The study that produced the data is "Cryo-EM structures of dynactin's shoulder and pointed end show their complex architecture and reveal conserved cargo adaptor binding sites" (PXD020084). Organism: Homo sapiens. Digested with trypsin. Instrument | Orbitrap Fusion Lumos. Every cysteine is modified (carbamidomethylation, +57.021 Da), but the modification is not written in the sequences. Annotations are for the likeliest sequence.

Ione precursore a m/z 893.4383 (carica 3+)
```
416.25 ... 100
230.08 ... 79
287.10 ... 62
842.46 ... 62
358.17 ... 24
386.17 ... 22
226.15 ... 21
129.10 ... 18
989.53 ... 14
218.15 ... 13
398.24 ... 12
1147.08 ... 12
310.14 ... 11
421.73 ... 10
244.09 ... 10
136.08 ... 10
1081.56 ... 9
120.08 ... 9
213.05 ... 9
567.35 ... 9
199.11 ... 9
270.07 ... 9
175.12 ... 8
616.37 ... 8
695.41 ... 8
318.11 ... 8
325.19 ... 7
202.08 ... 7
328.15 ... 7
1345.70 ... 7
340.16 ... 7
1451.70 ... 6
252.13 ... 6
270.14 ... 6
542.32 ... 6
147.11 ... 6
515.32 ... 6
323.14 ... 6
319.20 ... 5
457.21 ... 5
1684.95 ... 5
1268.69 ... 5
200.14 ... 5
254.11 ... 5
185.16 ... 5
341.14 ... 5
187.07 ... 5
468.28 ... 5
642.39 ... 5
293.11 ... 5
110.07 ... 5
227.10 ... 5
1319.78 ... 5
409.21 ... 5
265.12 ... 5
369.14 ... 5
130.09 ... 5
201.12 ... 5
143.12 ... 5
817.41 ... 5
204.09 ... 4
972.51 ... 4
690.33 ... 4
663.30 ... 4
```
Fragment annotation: 120.08 -> imm. F; 129.10 -> y1-H2O; 130.09 -> y1-NH3; 136.08 -> imm. Y; 147.11 -> y1; 187.07 -> internal GE; 199.11 -> internal PT; 200.14 -> y2-H2O; 201.12 -> y2-NH3; 202.08 -> a2; 213.05 -> b2-NH3; 218.15 -> y2; 226.15 -> internal PK; 227.10 -> internal EP; 230.08 -> b2; 252.13 -> internal PTA-H2O; 265.12 -> internal EY-CO; 270.07 -> b3-NH3; 270.14 -> internal PTA; 287.10 -> b3; 293.11 -> internal EY; 310.14 -> internal PET-H2O; 318.11 -> internal MGE; 319.20 -> y3; 328.15 -> internal PET; 358.17 -> a4; 369.14 -> b4-NH3; 386.17 -> b4; 398.24 -> y4-H2O; 416.25 -> y4; 421.73 -> y8^2; 468.28 -> internal EPKI; 515.32 -> y5; 567.35 -> internal PKIEV; 616.37 -> y6; 695.41 -> internal PKIEVQ; 842.46 -> y8; 972.51 -> y9-NH3; 989.53 -> y9; 1081.56 -> y19^2; 1147.08 -> y20^2; 1345.70 -> y12
Interpretation: NDGVMGEYEPKIEVQFPETVPTAK, confident
Mods: none | Intensity explained: 84% | Measured neutral mass: 2677.293 Da